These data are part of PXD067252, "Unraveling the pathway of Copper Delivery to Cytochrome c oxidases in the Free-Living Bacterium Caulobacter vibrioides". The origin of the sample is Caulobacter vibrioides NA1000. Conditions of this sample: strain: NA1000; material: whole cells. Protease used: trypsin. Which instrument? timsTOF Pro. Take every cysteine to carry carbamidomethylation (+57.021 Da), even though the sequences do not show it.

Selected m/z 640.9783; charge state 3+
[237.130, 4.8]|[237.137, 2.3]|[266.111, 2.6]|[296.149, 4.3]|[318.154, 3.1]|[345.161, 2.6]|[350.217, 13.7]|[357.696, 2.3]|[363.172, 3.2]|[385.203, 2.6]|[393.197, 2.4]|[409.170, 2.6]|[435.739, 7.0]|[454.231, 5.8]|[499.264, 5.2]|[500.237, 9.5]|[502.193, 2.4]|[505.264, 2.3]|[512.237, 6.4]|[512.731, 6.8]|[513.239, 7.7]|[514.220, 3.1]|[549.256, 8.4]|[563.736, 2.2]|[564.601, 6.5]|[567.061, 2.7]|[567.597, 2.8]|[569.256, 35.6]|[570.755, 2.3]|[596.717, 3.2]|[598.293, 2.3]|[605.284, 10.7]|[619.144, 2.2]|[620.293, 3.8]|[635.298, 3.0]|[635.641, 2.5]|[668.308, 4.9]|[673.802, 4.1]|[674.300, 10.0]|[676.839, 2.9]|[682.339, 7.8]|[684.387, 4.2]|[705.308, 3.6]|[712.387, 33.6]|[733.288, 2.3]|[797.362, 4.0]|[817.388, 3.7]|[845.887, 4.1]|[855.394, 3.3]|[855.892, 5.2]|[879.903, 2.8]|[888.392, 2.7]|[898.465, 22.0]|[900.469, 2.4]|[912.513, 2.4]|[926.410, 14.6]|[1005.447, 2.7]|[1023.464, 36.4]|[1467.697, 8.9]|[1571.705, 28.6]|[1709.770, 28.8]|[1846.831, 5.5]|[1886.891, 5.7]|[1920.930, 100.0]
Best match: IVHPQHWPEDLDYSGK
ID confidence: 99%
PTMs: none
Formula: C88H125N23O26
Precursor mass error: -1.8 ppm
Matched intensity: 65%
Bond coverage: 9 of 15
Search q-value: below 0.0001
Taxon: Caulobacter vibrioides
Precursor neutral mass: 1919.913 Da
Order not fixed by the main ion series: I1-H3, P4-Q5, Y13-K16
Peaks accounted for:
350.217: b3
454.231: y4
500.237: internal HPQH
512.237: y9++
549.256: internal PQHW
569.256: y5
620.293: b10++
635.298: p-NH3+++
673.802: y11++
676.839: b11++
682.339: y6
712.387: b6
797.362: y7
845.887: y14-H2O++
898.465: b7
926.410: y8
1005.447: y9-H2O
1023.464: y9
1467.697: b12
1571.705: y13
1920.930: p